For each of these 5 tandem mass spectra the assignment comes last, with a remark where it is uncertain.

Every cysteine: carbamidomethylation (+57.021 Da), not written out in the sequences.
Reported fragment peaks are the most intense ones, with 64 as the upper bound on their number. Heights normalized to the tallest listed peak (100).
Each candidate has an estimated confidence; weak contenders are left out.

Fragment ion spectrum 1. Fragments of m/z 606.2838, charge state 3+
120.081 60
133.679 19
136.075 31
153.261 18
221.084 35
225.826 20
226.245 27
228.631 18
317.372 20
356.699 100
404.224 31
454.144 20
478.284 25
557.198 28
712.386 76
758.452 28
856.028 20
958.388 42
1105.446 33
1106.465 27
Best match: RGEEEEGGGGFPHFGVR
Match probability: 60%
Ion assignments:
imm. F 120.081
y6 2+ 356.699
y4 478.284
y6 712.386
b10 958.388
b11 1105.446

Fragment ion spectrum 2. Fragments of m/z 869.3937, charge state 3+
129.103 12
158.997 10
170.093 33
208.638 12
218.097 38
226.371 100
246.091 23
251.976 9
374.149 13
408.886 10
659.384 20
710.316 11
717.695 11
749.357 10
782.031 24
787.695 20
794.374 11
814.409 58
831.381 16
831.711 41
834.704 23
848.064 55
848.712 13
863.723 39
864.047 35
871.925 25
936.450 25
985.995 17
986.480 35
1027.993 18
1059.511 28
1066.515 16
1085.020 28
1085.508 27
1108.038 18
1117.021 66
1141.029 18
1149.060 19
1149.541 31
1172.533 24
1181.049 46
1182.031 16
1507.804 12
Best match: NMQDM(+15.99)VEDYRNKYEDEINKR
Match probability: 90%
Theoretical neutral mass: 2605.1537 Da; Share of listed intensity explained: 54%; Source protein: Keratin, type II cytoskeletal 1 (KRT1, P04264)
Ion assignments:
a2 218.097
b2 246.091
b3 374.149
y5 659.384
y18 3+ 787.695
y12 2+ 814.409
y19 3+ 831.381
y19 3+ isotope 831.711
parent-CH4SO 3+ 848.064
parent-NH3 3+ 863.723
y13 2+ 871.925
y14 2+ 936.450
y15 2+ 985.995
y16 2+ 1059.511
y8 1066.515
y17-CH4SO 2+ 1085.020
y17 2+ 1117.021
y18-NH3 2+ 1172.533
y18 2+ 1181.049

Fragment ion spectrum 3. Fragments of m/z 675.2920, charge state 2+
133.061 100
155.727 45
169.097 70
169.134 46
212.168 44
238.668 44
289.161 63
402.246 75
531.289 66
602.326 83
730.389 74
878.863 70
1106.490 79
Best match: DQDNM(+15.99)QAELNR
Match probability: 99%
Theoretical neutral mass: 1348.5677 Da; Share of listed intensity explained: 51%; Source protein: Kinesin-1 heavy chain (KIF5B, P33176)
Ion assignments:
y2 289.161
y3 402.246
y4 531.289
y5 602.326
y6 730.389
y9 1106.490

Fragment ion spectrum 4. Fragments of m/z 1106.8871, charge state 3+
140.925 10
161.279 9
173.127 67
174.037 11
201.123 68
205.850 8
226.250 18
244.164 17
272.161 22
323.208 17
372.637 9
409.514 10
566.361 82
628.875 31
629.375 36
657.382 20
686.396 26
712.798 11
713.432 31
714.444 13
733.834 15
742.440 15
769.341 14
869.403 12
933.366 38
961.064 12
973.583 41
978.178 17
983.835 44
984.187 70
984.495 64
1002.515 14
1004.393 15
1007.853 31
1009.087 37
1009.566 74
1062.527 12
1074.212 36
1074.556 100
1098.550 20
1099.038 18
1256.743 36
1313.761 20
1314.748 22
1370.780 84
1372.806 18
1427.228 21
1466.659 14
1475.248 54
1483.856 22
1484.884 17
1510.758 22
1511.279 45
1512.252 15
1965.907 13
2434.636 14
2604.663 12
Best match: SCDTPPPCPRCPAPELLGGPSVFLFPPKPK
Match probability: 90%
Theoretical neutral mass: 3317.6399 Da; Share of listed intensity explained: 28%; Source protein: Immunoglobulin heavy constant gamma 3 (IGHG3, P01860)
Ion assignments:
y2 244.164
int. PPK 323.208
y5 566.361
y11 2+ 628.875
y11 2+ isotope 629.375
y12 2+ 657.382
y6 713.432
y14 2+ 742.440
y8 973.583
y11 1256.743
y12 1313.761
y13 1370.780
y14 1483.856

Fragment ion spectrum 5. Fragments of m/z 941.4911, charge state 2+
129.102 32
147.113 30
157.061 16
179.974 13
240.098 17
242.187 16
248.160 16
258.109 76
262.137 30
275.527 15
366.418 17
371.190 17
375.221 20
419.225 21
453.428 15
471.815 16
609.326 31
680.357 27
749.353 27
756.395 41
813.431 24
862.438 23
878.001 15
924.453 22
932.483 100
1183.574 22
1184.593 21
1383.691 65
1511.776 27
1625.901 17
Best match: EQIKSLNNQFASFIDK
Match probability: 99%
Theoretical neutral mass: 1880.9632 Da; Share of listed intensity explained: 74%; Source protein: Keratin, type II cytoskeletal 1 (KRT1, P04264)
Ion assignments:
y1-H2O 129.102
y1 147.113
b2-H2O 240.098
int. IK 242.187
b2 258.109
y2 262.137
b3 371.190
y3 375.221
int. ASFI 419.225
y5 609.326
y6 680.357
y13 2+ 756.395
b7 813.431
parent-H2O 2+ 932.483
y10 1183.574
b10-H2O 1184.593
y12 1383.691
y13 1511.776

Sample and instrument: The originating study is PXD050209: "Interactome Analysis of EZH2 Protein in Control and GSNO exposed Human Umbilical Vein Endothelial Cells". The sample material stems from Homo sapiens. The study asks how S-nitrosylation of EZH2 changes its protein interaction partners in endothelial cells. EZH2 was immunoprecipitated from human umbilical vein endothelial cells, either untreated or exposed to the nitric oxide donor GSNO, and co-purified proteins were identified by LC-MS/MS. Digested with trypsin. Instrument used: Orbitrap Exploris 240. Fragmentation used: HCD.